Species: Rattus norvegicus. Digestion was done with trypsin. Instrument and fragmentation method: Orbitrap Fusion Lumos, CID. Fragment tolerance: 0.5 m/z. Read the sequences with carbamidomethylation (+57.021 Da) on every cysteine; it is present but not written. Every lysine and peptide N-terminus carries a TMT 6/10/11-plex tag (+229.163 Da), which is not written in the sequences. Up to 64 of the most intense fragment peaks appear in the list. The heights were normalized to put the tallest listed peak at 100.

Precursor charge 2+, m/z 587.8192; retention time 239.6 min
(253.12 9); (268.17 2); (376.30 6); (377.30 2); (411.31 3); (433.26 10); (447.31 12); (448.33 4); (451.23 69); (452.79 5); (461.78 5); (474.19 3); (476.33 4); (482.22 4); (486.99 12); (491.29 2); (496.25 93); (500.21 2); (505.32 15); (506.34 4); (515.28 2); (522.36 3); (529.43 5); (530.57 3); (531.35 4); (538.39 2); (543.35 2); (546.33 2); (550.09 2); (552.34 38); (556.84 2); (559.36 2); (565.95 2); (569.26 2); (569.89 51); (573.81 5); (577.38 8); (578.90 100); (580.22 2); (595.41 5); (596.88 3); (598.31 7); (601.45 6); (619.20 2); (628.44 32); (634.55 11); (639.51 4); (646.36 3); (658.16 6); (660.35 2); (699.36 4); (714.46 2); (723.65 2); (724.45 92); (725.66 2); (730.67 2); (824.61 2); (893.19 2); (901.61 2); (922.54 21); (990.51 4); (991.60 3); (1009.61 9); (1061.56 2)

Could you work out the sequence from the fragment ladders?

Neutral mass 1173.624 Da (precursor m/z 587.8192, 2+).

Stepping through the y ions from the C-terminus, beginning from water plus a proton (19.018):
y2 253.12: +234.10 = a gap, perhaps A + Y, or F + S, or H + P, or M(+15.99) + S
y4 451.23: +198.11 = a gap, perhaps P + T, or V + V
y5 598.31: +147.08 = F
y6 699.36: +101.05 = T
Last y -> MH+ (whole peptide): 475.27 = a gap, perhaps D + M, or F + V, or M(+15.99) + V, after taking off the terminal +229.16

b ions, from the N-terminus, starting at a proton (1.007):
b1 377.30: +376.29 = F with the terminal +229.16
b2 476.33: +99.03 = V
b3 577.38: +101.05 = T
b4 724.45: +147.07 = F
b6 922.54: +198.09 = a gap, perhaps P + T, or V + V
b7 1009.61: +87.07 = S
How far from the last b ion to MH+ minus water? 147.01 = F

From these steps alone: FVTF[gap 198.09]SF.

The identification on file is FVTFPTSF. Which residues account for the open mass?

198.09 = PT (calculated 198.100)
Calculated mass 1173.627 Da; observed 1173.624 Da.

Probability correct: 0.99
Explained peaks: 253.12 = y2 | 377.30 = b1 | 433.26 = y4-H2O | 451.23 = y4 | 476.33 = b2 | 559.36 = b3-H2O | 577.38 = b3 | 578.90 = precursor-H2O++ | 598.31 = y5 | 699.36 = y6 | 724.45 = b4 | 922.54 = b6 | 1009.61 = b7